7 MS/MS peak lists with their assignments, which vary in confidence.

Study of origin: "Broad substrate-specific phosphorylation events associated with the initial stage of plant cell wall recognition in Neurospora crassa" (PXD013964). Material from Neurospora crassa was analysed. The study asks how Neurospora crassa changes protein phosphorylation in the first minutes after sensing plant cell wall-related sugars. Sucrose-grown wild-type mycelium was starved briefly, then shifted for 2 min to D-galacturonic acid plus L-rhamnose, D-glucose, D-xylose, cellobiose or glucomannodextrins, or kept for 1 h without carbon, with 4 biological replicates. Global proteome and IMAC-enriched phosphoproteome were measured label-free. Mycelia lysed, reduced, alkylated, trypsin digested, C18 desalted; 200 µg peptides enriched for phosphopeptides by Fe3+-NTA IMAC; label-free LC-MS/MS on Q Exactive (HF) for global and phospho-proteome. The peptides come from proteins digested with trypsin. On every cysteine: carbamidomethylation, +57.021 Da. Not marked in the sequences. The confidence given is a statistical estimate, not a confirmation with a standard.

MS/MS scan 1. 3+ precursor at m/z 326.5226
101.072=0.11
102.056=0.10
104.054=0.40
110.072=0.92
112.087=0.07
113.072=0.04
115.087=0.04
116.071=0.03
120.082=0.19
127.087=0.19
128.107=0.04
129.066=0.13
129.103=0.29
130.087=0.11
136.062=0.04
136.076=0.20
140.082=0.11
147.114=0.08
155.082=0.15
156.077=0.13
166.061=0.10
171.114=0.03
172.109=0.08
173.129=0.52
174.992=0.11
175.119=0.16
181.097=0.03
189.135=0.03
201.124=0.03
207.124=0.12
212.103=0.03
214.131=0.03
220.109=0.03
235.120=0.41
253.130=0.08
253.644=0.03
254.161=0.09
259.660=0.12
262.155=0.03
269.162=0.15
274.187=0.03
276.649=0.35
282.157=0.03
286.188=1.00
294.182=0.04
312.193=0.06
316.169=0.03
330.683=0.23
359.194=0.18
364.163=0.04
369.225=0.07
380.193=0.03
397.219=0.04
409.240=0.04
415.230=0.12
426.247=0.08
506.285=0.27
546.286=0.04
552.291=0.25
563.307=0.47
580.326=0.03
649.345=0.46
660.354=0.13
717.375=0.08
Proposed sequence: KSIPHEPR(me) - probable, 90%
Molecular formula: C43H72N14O12
Precursor mass error: +0.6 ppm
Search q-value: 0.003
Source protein: 60S ribosomal protein L25 (NCU06226, Q7SBS9)
Observed mass: 976.546 Da
Identified fragments:
101.072=0.11 = none
102.056=0.10 = imm. E
104.054=0.40 = none
110.072=0.92 = imm. H
112.087=0.07 = none
113.072=0.04 = none
115.087=0.04 = none
116.071=0.03 = none
120.082=0.19 = none
127.087=0.19 = none
128.107=0.04 = none
129.066=0.13 = none
129.103=0.29 = none
130.087=0.11 = none
136.062=0.04 = none
136.076=0.20 = none
140.082=0.11 = none
147.114=0.08 = none
155.082=0.15 = none
156.077=0.13 = none
166.061=0.10 = none
171.114=0.03 = none
172.109=0.08 = y1-NH3
173.129=0.52 = none
174.992=0.11 = none
175.119=0.16 = none
181.097=0.03 = none
189.135=0.03 = y1
201.124=0.03 = none
207.124=0.12 = none
212.103=0.03 = none
214.131=0.03 = none
220.109=0.03 = none
235.120=0.41 = none
253.130=0.08 = none
253.644=0.03 = none
254.161=0.09 = none
259.660=0.12 = none
262.155=0.03 = none
269.162=0.15 = y2-NH3
274.187=0.03 = none
276.649=0.35 = y4 2+
282.157=0.03 = none
286.188=1.00 = y2
294.182=0.04 = none
312.193=0.06 = b3-NH3
316.169=0.03 = y5-H2O 2+
330.683=0.23 = none
359.194=0.18 = none
364.163=0.04 = internal PHE
369.225=0.07 = none
380.193=0.03 = none
397.219=0.04 = y3-H2O
409.240=0.04 = none
415.230=0.12 = y3
426.247=0.08 = none
506.285=0.27 = none
546.286=0.04 = none
552.291=0.25 = y4
563.307=0.47 = none
580.326=0.03 = none
649.345=0.46 = y5
660.354=0.13 = none
717.375=0.08 = none

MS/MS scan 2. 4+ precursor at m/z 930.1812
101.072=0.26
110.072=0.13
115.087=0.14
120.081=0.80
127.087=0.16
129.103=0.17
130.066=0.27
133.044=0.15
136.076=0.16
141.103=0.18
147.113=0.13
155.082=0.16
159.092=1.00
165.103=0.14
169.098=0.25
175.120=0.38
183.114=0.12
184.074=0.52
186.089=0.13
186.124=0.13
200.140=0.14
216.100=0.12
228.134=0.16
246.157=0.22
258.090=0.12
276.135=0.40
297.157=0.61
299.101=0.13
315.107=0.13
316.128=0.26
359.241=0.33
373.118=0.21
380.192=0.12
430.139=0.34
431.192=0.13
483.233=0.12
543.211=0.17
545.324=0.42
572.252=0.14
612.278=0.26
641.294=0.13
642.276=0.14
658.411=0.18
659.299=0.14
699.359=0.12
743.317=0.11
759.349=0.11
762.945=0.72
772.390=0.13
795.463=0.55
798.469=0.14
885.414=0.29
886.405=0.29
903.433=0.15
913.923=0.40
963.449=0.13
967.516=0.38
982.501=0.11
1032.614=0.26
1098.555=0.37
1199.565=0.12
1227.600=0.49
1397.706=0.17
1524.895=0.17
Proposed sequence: ISGTNAEVMPAQWEFQVGPCDGIEMGDHLWLAR as its M+3 isotope - likely, 70%; else ISGTNAEVMPAQWEFQ(deam)VGPCDGIEMGDHLWLAR as its M+2 isotope - unlikely, 25%; else ISGTNAEVMPAQ(deam)WEFQVGPCDGIEMGDHLWLAR as its M+2 isotope - unlikely, 5%
A deamidated peptide is hard to tell from a heavier isotope of the unmodified one.
Source protein: Glutamine synthetase (gln-1, Q86ZF9)
Observed mass: 3716.696 Da (M+3 peak)
Identified fragments, taking the likeliest candidate:
101.072=0.26 = imm. Q
110.072=0.13 = imm. H
115.087=0.14 = none
120.081=0.80 = imm. F
127.087=0.16 = internal GP-CO
129.103=0.17 = none
130.066=0.27 = none
133.044=0.15 = imm. C(cam)
136.076=0.16 = none
141.103=0.18 = internal PA-CO
147.113=0.13 = none
155.082=0.16 = internal GP
159.092=1.00 = imm. W
165.103=0.14 = none
169.098=0.25 = internal PA
175.120=0.38 = y1
183.114=0.12 = b2-H2O
184.074=0.52 = none
186.089=0.13 = internal NA
186.124=0.13 = none
200.140=0.14 = internal QV-CO
216.100=0.12 = internal TN
228.134=0.16 = internal QV
246.157=0.22 = y2
258.090=0.12 = internal PC
276.135=0.40 = internal FQ
297.157=0.61 = internal PAQ
299.101=0.13 = none
315.107=0.13 = none
316.128=0.26 = internal WE
359.241=0.33 = y3
373.118=0.21 = internal PCD
380.192=0.12 = none
430.139=0.34 = internal GPCD
431.192=0.13 = none
483.233=0.12 = none
543.211=0.17 = none
545.324=0.42 = y4
572.252=0.14 = none
612.278=0.26 = internal PAQWE
641.294=0.13 = none
642.276=0.14 = none
658.411=0.18 = y5
659.299=0.14 = none
699.359=0.12 = y12 2+
743.317=0.11 = none
759.349=0.11 = internal PAQWEF
762.945=0.72 = none
772.390=0.13 = b8
795.463=0.55 = y6
798.469=0.14 = none
885.414=0.29 = y15 2+
886.405=0.29 = b9-NH3
903.433=0.15 = b9
913.923=0.40 = y16 2+
963.449=0.13 = y17 2+
967.516=0.38 = y8
982.501=0.11 = none
1032.614=0.26 = none
1098.555=0.37 = y9
1199.565=0.12 = b12
1227.600=0.49 = y10
1397.706=0.17 = y12
1524.895=0.17 = none

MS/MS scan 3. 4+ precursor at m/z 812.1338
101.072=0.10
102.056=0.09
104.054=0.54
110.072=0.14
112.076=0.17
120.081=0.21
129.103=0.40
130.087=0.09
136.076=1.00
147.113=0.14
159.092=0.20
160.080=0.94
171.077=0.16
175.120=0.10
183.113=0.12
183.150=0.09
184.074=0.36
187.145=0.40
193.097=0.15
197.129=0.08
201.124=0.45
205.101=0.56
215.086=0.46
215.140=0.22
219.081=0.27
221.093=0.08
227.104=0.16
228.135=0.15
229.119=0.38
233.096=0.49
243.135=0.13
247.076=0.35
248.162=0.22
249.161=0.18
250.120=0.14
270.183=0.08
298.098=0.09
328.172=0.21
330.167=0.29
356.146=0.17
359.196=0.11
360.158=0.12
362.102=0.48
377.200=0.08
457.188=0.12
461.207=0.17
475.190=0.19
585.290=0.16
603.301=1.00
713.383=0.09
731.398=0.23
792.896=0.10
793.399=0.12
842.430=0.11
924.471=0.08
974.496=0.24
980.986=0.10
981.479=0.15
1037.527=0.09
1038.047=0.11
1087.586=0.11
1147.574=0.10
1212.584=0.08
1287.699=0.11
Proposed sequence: MTLDMDLEGYLNYVCHSLLGWKPEETK as its M+3 isotope - likely, 65%; else MTLDMDLEGYLN(deam)YVCHSLLGWKPEETK as its M+2 isotope - unlikely, 30%
A deamidated peptide is hard to tell from a heavier isotope of the unmodified one.
Source protein: S-adenosyl-L-methionine-dependent methyltransferase (NCU04910, Q7S3V7)
Observed mass: 3244.506 Da (M+3 peak)
Identified fragments, taking the likeliest candidate:
101.072=0.10 = none
102.056=0.09 = imm. E
104.054=0.54 = imm. M
110.072=0.14 = imm. H
112.076=0.17 = none
120.081=0.21 = none
129.103=0.40 = y1-H2O
130.087=0.09 = y1-NH3
136.076=1.00 = imm. Y
147.113=0.14 = y1
159.092=0.20 = imm. W
160.080=0.94 = none
171.077=0.16 = none
175.120=0.10 = none
183.113=0.12 = internal SL-H2O
183.150=0.09 = none
184.074=0.36 = none
187.145=0.40 = internal TL-CO
193.097=0.15 = internal GY-CO
197.129=0.08 = internal TL-H2O
201.124=0.45 = internal SL
205.101=0.56 = a2
215.086=0.46 = b2-H2O
215.140=0.22 = internal TL
219.081=0.27 = internal DM-CO
221.093=0.08 = internal GY
227.104=0.16 = internal PE
228.135=0.15 = internal LN
229.119=0.38 = internal LD
233.096=0.49 = b2
243.135=0.13 = internal LE
247.076=0.35 = internal DM
248.162=0.22 = y2
249.161=0.18 = none
250.120=0.14 = none
270.183=0.08 = none
298.098=0.09 = internal CH
328.172=0.21 = b3-H2O
330.167=0.29 = internal TLD
356.146=0.17 = internal PEE
359.196=0.11 = y3-H2O
360.158=0.12 = internal LDM
362.102=0.48 = internal DMD
377.200=0.08 = y3
457.188=0.12 = none
461.207=0.17 = b4
475.190=0.19 = internal LDMD
585.290=0.16 = y5-H2O
603.301=1.00 = y5
713.383=0.09 = y6-H2O
731.398=0.23 = y6
792.896=0.10 = y13 2+
793.399=0.12 = y13 2+ M+1
842.430=0.11 = y14 2+
924.471=0.08 = none
974.496=0.24 = y8
980.986=0.10 = y16 2+
981.479=0.15 = y16 2+ M+1
1037.527=0.09 = y17 2+
1038.047=0.11 = none
1087.586=0.11 = y9
1147.574=0.10 = y19 2+
1212.584=0.08 = none
1287.699=0.11 = y11

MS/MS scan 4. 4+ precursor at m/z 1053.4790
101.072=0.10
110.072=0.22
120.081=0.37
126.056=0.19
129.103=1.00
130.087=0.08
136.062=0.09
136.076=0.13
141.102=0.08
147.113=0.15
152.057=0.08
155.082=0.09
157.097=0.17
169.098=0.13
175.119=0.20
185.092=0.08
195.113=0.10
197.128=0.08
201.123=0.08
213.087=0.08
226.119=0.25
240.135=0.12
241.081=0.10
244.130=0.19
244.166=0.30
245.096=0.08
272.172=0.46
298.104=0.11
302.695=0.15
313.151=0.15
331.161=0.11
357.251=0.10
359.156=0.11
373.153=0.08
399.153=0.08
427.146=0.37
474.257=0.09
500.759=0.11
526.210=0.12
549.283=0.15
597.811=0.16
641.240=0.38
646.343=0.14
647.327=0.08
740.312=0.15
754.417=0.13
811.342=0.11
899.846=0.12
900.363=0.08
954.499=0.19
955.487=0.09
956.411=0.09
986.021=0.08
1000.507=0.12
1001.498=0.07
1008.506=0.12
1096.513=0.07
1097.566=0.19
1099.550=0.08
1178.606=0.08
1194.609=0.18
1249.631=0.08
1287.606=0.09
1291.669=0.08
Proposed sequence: QSVHQDAFDVHS(ph)PTGEIPM(ox)QNFQNGGPPPPPVASSWEK as its M+2 isotope - unlikely, 30%; else QS(ph)VHQDAFDVHSPTGEIPM(ox)QNFQNGGPPPPPVASSWEK as its M+2 isotope - unlikely, 20%; else QSVHQDAFDVHS(ph)PTGEIPM(ox)QNFQN(deam)GGPPPPPVASSWEK as its M+1 isotope - unlikely, 5%
Observed mass: 4209.887 Da (M+2 peak)
Identified fragments, taking the likeliest candidate:
101.072=0.10 = a1
110.072=0.22 = imm. H
120.081=0.37 = imm. F
126.056=0.19 = none
129.103=1.00 = y1-H2O
130.087=0.08 = y1-NH3
136.062=0.09 = none
136.076=0.13 = none
141.102=0.08 = none
147.113=0.15 = y1
152.057=0.08 = none
155.082=0.09 = none
157.097=0.17 = none
169.098=0.13 = none
175.119=0.20 = none
185.092=0.08 = none
195.113=0.10 = none
197.128=0.08 = none
201.123=0.08 = none
213.087=0.08 = none
226.119=0.25 = none
240.135=0.12 = none
241.081=0.10 = none
244.130=0.19 = none
244.166=0.30 = none
245.096=0.08 = none
272.172=0.46 = none
298.104=0.11 = none
302.695=0.15 = none
313.151=0.15 = none
331.161=0.11 = none
357.251=0.10 = none
359.156=0.11 = none
373.153=0.08 = internal PM(ox)Q
399.153=0.08 = none
427.146=0.37 = none
474.257=0.09 = none
500.759=0.11 = y9 2+
526.210=0.12 = none
549.283=0.15 = y10 2+
597.811=0.16 = y11 2+
641.240=0.38 = none
646.343=0.14 = y12 2+
647.327=0.08 = none
740.312=0.15 = none
754.417=0.13 = none
811.342=0.11 = none
899.846=0.12 = b16-NH3 2+
900.363=0.08 = none
954.499=0.19 = none
955.487=0.09 = none
956.411=0.09 = b17-NH3 2+
986.021=0.08 = none
1000.507=0.12 = y9
1001.498=0.07 = none
1008.506=0.12 = none
1096.513=0.07 = none
1097.566=0.19 = y10
1099.550=0.08 = none
1178.606=0.08 = none
1194.609=0.18 = y11
1249.631=0.08 = none
1287.606=0.09 = none
1291.669=0.08 = y12

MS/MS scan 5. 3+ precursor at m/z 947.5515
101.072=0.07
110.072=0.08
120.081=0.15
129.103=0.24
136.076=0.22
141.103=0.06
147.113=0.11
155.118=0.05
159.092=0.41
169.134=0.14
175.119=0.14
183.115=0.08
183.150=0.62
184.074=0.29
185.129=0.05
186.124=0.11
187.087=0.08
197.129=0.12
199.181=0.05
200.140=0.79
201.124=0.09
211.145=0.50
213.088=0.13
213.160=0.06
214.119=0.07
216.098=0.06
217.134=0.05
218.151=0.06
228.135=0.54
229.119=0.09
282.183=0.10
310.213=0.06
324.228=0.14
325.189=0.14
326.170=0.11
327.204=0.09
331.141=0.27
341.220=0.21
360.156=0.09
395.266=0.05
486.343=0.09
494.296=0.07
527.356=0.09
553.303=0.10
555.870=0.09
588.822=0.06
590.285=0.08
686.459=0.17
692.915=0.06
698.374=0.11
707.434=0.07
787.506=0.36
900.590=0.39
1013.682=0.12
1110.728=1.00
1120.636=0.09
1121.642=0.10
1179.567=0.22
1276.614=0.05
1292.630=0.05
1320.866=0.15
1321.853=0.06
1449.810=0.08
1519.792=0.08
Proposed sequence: NILPLLAHSTNTEDPIPLLTSIVLVR as its M+1 isotope - probable, 90%
Molecular formula: C129H219N33O38
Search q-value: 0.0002
Source protein: V-type proton ATPase subunit H (vma-13, Q7SGA4)
Observed mass: 2839.633 Da (M+1 peak)
Identified fragments:
101.072=0.07 = none
110.072=0.08 = imm. H
120.081=0.15 = none
129.103=0.24 = none
136.076=0.22 = none
141.103=0.06 = none
147.113=0.11 = none
155.118=0.05 = none
159.092=0.41 = none
169.134=0.14 = none
175.119=0.14 = y1
183.115=0.08 = internal SI-H2O
183.150=0.62 = internal LP-CO
184.074=0.29 = none
185.129=0.05 = internal LA
186.124=0.11 = none
187.087=0.08 = none
197.129=0.12 = none
199.181=0.05 = none
200.140=0.79 = a2
201.124=0.09 = internal SI
211.145=0.50 = internal LP
213.088=0.13 = internal DP
213.160=0.06 = internal IV
214.119=0.07 = none
216.098=0.06 = internal TN
217.134=0.05 = none
218.151=0.06 = none
228.135=0.54 = b2
229.119=0.09 = none
282.183=0.10 = none
310.213=0.06 = none
324.228=0.14 = internal ILP
325.189=0.14 = none
326.170=0.11 = internal DPI
327.204=0.09 = none
331.141=0.27 = none
341.220=0.21 = b3
360.156=0.09 = none
395.266=0.05 = internal PLLA
486.343=0.09 = y4
494.296=0.07 = none
527.356=0.09 = none
553.303=0.10 = none
555.870=0.09 = y10 2+
588.822=0.06 = none
590.285=0.08 = none
686.459=0.17 = y6
692.915=0.06 = none
698.374=0.11 = none
707.434=0.07 = none
787.506=0.36 = y7
900.590=0.39 = y8
1013.682=0.12 = y9
1110.728=1.00 = y10
1120.636=0.09 = none
1121.642=0.10 = none
1179.567=0.22 = none
1276.614=0.05 = none
1292.630=0.05 = none
1320.866=0.15 = y12
1321.853=0.06 = none
1449.810=0.08 = none
1519.792=0.08 = b14

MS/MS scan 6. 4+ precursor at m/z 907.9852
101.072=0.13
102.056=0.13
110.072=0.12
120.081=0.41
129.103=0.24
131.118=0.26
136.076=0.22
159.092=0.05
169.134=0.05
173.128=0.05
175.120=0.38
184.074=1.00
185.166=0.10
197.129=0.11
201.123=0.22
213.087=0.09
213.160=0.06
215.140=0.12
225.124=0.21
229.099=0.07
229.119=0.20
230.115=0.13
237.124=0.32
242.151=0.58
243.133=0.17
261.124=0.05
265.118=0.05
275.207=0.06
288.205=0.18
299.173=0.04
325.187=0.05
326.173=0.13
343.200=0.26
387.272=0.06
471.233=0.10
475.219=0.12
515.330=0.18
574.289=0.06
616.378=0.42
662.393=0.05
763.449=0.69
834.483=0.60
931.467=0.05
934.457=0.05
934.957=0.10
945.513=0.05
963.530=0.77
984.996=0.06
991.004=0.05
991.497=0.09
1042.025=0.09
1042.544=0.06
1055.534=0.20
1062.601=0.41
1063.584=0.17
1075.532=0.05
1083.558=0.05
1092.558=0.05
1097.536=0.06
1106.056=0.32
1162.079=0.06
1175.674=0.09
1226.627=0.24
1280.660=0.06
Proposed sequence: LQTPYVDVVFAHRPDAATPMLEIVEAFTQVIR as its M+2 isotope - probable, 90%
Molecular formula: C166H260N42O47S
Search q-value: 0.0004
Source protein: Voltage-gated potassium channel beta-2 subunit (NCU02887, Q7SHL7)
Observed mass: 3627.912 Da (M+2 peak)
Identified fragments:
101.072=0.13 = imm. Q
102.056=0.13 = imm. E
110.072=0.12 = imm. H
120.081=0.41 = imm. F
129.103=0.24 = none
131.118=0.26 = none
136.076=0.22 = imm. Y
159.092=0.05 = none
169.134=0.05 = none
173.128=0.05 = none
175.120=0.38 = y1
184.074=1.00 = none
185.166=0.10 = internal IV-CO
197.129=0.11 = none
201.123=0.22 = internal VE-CO
213.087=0.09 = internal PD
213.160=0.06 = internal IV
215.140=0.12 = internal LE-CO
225.124=0.21 = b2-NH3
229.099=0.07 = none
229.119=0.20 = internal VE
230.115=0.13 = internal QT
237.124=0.32 = none
242.151=0.58 = b2
243.133=0.17 = internal LE
261.124=0.05 = internal PY
265.118=0.05 = none
275.207=0.06 = none
288.205=0.18 = y2
299.173=0.04 = none
325.187=0.05 = b3-H2O
326.173=0.13 = b3-NH3
343.200=0.26 = b3
387.272=0.06 = y3
471.233=0.10 = none
475.219=0.12 = internal PYVD
515.330=0.18 = y4
574.289=0.06 = internal PYVDV
616.378=0.42 = y5
662.393=0.05 = none
763.449=0.69 = y6
834.483=0.60 = y7
931.467=0.05 = none
934.457=0.05 = none
934.957=0.10 = none
945.513=0.05 = y8-H2O
963.530=0.77 = y8
984.996=0.06 = none
991.004=0.05 = none
991.497=0.09 = b18 2+
1042.025=0.09 = none
1042.544=0.06 = y19-NH3 2+
1055.534=0.20 = none
1062.601=0.41 = y9
1063.584=0.17 = none
1075.532=0.05 = none
1083.558=0.05 = none
1092.558=0.05 = none
1097.536=0.06 = none
1106.056=0.32 = none
1162.079=0.06 = none
1175.674=0.09 = y10
1226.627=0.24 = b22 2+
1280.660=0.06 = none

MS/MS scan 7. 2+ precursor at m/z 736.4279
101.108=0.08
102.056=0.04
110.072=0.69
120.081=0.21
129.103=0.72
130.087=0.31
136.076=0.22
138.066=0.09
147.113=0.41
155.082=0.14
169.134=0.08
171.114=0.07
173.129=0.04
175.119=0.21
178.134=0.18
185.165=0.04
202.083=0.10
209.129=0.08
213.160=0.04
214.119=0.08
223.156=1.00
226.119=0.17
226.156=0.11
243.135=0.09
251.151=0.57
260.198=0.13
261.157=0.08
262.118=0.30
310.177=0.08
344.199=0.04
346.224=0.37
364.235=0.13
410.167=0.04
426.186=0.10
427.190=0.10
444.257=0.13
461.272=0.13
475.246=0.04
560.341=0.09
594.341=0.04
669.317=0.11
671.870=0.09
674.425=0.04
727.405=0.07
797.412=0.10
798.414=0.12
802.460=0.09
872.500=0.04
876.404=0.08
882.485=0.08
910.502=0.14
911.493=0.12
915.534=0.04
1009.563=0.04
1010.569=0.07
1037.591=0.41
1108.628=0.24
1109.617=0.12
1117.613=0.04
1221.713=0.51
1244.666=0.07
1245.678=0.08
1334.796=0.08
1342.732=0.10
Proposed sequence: KPGASNLELVNSLK as its M+2 isotope - possible, 60%; else KPGASN(deam)LELVNSLK as its M+1 isotope - unlikely, 35%
A deamidated peptide is hard to tell from a heavier isotope of the unmodified one.
Source protein: GCS light chain (NCU04596, A3RNH5)
Observed mass: 1470.841 Da (M+2 peak)
Identified fragments, taking the likeliest candidate:
101.108=0.08 = a1
102.056=0.04 = imm. E
110.072=0.69 = none
120.081=0.21 = none
129.103=0.72 = y1-H2O
130.087=0.31 = y1-NH3
136.076=0.22 = none
138.066=0.09 = none
147.113=0.41 = y1
155.082=0.14 = none
169.134=0.08 = none
171.114=0.07 = none
173.129=0.04 = none
175.119=0.21 = none
178.134=0.18 = none
185.165=0.04 = none
202.083=0.10 = none
209.129=0.08 = b2-NH3
213.160=0.04 = none
214.119=0.08 = none
223.156=1.00 = none
226.119=0.17 = none
226.156=0.11 = b2
243.135=0.09 = none
251.151=0.57 = none
260.198=0.13 = y2
261.157=0.08 = none
262.118=0.30 = none
310.177=0.08 = none
344.199=0.04 = none
346.224=0.37 = none
364.235=0.13 = none
410.167=0.04 = none
426.186=0.10 = none
427.190=0.10 = none
444.257=0.13 = none
461.272=0.13 = y4
475.246=0.04 = none
560.341=0.09 = y5
594.341=0.04 = y11 2+
669.317=0.11 = none
671.870=0.09 = none
674.425=0.04 = none
727.405=0.07 = none
797.412=0.10 = b8
798.414=0.12 = b8 M+1
802.460=0.09 = y7
872.500=0.04 = none
876.404=0.08 = none
882.485=0.08 = none
910.502=0.14 = b9
911.493=0.12 = none
915.534=0.04 = y8
1009.563=0.04 = b10
1010.569=0.07 = b10 M+1
1037.591=0.41 = none
1108.628=0.24 = none
1109.617=0.12 = none
1117.613=0.04 = none
1221.713=0.51 = none
1244.666=0.07 = y12
1245.678=0.08 = y12 M+1
1334.796=0.08 = none
1342.732=0.10 = none